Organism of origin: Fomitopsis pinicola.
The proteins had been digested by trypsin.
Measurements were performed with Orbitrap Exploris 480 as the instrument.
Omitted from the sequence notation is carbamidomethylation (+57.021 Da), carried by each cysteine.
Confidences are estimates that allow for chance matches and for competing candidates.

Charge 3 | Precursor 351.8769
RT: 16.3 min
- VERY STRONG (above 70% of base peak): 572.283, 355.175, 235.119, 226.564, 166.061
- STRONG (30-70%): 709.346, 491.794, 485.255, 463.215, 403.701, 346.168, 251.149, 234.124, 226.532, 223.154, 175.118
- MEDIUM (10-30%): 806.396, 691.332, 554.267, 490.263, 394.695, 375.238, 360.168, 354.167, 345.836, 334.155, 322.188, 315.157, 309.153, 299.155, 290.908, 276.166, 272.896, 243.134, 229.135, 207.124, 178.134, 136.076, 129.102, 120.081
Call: AGLRPSPVTR (90%)
PTMs: none; Formula: C45H80N16O13; Calculated mass: 1052.6091 Da; Precursor mass error: -0.2 ppm; Explained intensity: 10%; Bonds covered: 4 of 9; Observed mass: 1052.609 Da
Labelled peaks:
ion	m/z
y1	175.118
y2	276.166
y3	375.238
y9++	491.794